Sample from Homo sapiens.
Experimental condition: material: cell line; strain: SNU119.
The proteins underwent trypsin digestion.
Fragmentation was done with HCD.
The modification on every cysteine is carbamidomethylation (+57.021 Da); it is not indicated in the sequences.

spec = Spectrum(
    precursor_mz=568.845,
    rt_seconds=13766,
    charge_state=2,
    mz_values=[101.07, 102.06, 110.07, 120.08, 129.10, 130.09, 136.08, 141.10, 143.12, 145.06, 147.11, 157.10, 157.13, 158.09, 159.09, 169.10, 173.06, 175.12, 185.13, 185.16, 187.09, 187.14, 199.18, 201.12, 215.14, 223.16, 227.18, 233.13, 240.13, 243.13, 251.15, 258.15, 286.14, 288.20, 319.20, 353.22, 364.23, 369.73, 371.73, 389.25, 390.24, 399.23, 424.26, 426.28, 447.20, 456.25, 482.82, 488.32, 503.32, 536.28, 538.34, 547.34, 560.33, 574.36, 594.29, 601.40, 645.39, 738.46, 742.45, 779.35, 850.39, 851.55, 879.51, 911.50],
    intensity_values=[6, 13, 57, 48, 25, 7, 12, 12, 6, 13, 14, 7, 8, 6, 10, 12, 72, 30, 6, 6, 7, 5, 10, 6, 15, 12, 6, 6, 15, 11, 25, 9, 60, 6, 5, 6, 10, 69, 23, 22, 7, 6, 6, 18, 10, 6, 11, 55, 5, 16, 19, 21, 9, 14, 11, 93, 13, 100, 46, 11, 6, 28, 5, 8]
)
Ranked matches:
1) (+43.01)-ELLHLVTLR 99%
PTMs: carbamylation on the N-terminus; Chemical formula: C51H89N15O14; Matched intensity: 64%; Bond coverage: 8 of 8; Neutral mass: 1135.675 Da
Peak identities: 175.12 = y1 +R | 288.20 = y2 +L | 389.25 = y3 +T | 488.32 = y4 +V | 601.40 = y5 +L | 738.46 = y6 +H | 369.73 = y6^2 | 851.55 = y7 +L | 426.28 = y7^2 | 482.82 = y8^2 +L | 173.06 = b1 +(+43.01)-E | 286.14 = b2 +L | 399.23 = b3 +L | 536.28 = b4 +H | 158.09 = y1-17 | 145.06 = a1 | 258.15 = a2 | 560.33 = precursor-17^2 | 187.14 = internal TL-28 | 199.18 = internal LL-28 | 201.12 = internal VT | 215.14 = internal TL | 223.16 = internal LH-28 | 227.18 = internal LL | 251.15 = internal LH | 364.23 = internal LLH | 102.06 = immonium E | 110.07 = immonium H